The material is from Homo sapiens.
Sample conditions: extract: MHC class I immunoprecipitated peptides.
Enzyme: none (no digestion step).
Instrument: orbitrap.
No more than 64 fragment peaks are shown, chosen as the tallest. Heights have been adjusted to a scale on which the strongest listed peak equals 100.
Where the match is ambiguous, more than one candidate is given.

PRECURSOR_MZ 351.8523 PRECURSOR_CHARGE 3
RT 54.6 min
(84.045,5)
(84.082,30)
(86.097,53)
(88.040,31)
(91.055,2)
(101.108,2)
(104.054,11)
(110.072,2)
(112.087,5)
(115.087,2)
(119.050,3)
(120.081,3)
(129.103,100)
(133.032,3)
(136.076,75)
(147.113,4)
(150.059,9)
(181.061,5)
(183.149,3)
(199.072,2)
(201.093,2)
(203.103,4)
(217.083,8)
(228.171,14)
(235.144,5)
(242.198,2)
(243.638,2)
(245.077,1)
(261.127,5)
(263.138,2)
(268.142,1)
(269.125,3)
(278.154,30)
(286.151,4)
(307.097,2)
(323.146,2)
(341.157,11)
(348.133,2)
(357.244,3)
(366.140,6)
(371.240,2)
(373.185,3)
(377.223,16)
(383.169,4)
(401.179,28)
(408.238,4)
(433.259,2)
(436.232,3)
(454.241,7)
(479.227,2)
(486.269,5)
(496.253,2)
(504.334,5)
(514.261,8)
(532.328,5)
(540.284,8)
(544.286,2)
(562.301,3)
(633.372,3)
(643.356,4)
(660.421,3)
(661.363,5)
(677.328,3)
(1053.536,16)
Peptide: DERIYVKM
How sure: confident
Runners-up: none close
Molecular formula: C46H76N12O14S; Bonds covered: 6 of 7; From protein: U6 snRNA-associated Sm-like protein LSm3 (LSM3, P62310); Protein positions: 26-33; Species: Homo sapiens; Measured neutral mass: 1052.535 Da; Order taken from the database: D1-E2
Peak labels: 150.06 = y1; 278.15 = y2; 377.22 = y3; 540.28 = y4; 245.08 = b2; 401.18 = b3; 201.09 = b3 2+; 514.26 = b4; 677.33 = b5; 261.13 = y2-NH3; 383.17 = b3-H2O; 496.25 = b4-H2O; 88.04 = a1; 217.08 = a2; 373.19 = a3; 486.27 = a4; 1053.54 = precursor; 228.17 = internal-VK; 235.14 = internal-YV-CO; 263.14 = internal-YV; 268.14 = internal-ER-H2O; 286.15 = internal-ER; 433.26 = internal-RIY; 532.33 = internal-RIYV; 562.30 = internal-ERIY; 84.05 = immonium E-H2O; 84.08 = immonium K-NH3; 86.10 = immonium L/I; 101.11 = immonium K; 104.05 = immonium M; 112.09 = immonium R-NH3; 136.08 = immonium Y